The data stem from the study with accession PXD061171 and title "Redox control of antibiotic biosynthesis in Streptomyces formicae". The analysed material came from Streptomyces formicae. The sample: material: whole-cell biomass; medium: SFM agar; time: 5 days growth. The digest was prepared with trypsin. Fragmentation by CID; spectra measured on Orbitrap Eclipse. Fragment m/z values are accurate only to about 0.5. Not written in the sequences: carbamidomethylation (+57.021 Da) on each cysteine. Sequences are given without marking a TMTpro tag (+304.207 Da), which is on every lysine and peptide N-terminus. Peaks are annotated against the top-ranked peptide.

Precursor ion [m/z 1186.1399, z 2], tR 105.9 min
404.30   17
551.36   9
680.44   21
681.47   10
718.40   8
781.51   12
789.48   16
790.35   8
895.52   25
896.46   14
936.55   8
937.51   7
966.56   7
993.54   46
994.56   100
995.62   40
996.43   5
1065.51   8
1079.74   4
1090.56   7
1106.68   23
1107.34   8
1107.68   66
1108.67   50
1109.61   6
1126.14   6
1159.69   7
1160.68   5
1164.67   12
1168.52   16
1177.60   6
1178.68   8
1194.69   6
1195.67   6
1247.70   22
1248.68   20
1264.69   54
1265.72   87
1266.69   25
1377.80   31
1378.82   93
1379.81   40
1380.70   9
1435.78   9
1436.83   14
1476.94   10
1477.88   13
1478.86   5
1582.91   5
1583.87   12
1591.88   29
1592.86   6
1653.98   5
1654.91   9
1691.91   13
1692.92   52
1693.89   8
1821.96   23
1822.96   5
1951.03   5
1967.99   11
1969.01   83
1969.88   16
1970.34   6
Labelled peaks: 718.40: y5+, 789.48: y6+ +A, 936.55: y7+ +F, 993.54: y8+ +G, 1106.68: y9+ +L, 1264.69: y11+ +SA, 1377.80: y12+ +I, 1476.94: y13+ +V, 1691.91: y15+ +TN, 1967.99: y17+ +FE, 404.30: b1+ +V, 551.36: b2+ +F, 680.44: b3+ +E, 781.51: b4+ +T, 895.52: b5+ +N, 994.56: b6+ +V, 1107.68: b7+ +I, 1194.69: b8+ +S, 1265.72: b9+ +A, 1378.82: b10+ +L, 1435.78: b11+ +G, 1582.91: b12+ +F, 1653.98: b13+ +A, 1159.69: y10-H2O+, 1951.03: y17-NH3+, 1090.56: b7-NH3+, 966.56: a6+, 1079.74: a7+, 1247.70: b9-H2O+ or y11-NH3+, 681.47: b3+ iso1, 790.35: y6+ iso1, 896.46: b5+ iso1, 995.62: b6+ iso1, 1108.67: b7+ iso1, 1266.69: b9+ iso1, 1379.81: b10+ iso1
Assignment: VFETNVISALGFAQQTWR
Conf.: 0.99
Molecular formula: C103[13C]7H168N26[15N]2O30
Error: -0.2 ppm
Organism: Streptomyces formicae
Neutral mass: 2370.265 Da